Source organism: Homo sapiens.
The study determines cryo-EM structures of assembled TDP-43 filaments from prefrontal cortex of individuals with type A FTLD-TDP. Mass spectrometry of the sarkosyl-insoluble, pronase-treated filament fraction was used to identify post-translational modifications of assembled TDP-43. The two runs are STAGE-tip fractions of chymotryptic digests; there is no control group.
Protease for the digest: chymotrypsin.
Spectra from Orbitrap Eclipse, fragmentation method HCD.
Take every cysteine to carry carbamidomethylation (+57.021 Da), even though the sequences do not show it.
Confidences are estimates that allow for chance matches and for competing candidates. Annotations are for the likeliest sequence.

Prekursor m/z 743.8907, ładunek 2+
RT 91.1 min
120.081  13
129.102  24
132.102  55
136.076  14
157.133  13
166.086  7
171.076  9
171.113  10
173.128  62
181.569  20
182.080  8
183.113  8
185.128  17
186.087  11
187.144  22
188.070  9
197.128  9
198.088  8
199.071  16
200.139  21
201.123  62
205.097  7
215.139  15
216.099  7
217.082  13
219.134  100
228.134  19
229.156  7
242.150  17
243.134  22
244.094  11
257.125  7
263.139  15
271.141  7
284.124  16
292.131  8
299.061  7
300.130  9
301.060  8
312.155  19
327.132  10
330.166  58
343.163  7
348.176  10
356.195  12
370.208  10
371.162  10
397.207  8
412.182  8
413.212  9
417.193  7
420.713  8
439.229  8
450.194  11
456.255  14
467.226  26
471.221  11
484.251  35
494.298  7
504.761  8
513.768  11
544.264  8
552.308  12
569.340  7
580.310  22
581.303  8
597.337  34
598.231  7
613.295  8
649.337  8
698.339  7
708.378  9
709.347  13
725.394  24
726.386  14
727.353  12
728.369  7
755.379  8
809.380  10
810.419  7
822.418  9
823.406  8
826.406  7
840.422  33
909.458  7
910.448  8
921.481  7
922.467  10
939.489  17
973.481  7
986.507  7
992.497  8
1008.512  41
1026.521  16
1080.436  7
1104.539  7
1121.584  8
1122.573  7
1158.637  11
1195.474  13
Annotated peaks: 132.102 [y(1) +L] | 219.134 [y(2) +S] | 348.176 [y(3) +E] | 185.128 [b(2) +LA] | 242.150 [b(3) +G] | 370.208 [b(4) +Q] | 484.251 [b(5) +N] | 597.337 [b(6) +I] | 725.394 [b(7) +Q] | 840.422 [b(8) +D] | 939.489 [b(9) +V] | 1026.521 [b(10) +S] | 201.123 [y(2)-H2O] | 330.166 [y(3)-H2O] | 986.507 [y(9)-NH3] | 467.226 [b(5)-NH3] | 580.310 [b(6)-NH3] | 921.481 [b(9)-H2O] | 922.467 [b(9)-NH3] | 1008.512 [b(10)-H2O] | 1121.584 [b(11)-H2O] | 1122.573 [b(11)-NH3] | 157.133 [a(2)] | 456.255 [a(5)] | 569.340 [a(6)] | 186.087 [GQ internal] | 199.071 [ES-H2O internal] | 200.139 [NI-CO internal] | 215.139 [LE-CO internal] | 216.099 [QD-CO internal] | 217.082 [ES internal] | 228.134 [NI internal] | 243.134 [LE internal] | 244.094 [QD internal] | 257.125 [AGQ internal] | 300.130 [GQN internal] | 343.163 [QDV internal] | 356.195 [QNI internal] | 413.212 [GQNI internal] | 471.221 [NIQD internal]
Proposed peptide: LAGQNIQDVSLESL, firm, 99%
Modifications: none | Theoretical neutral mass: 1485.7675 Da | Mass error: -0.4 ppm | Bonds covered: 12 of 13 | Species: Homo sapiens | Observed mass: 1485.767 Da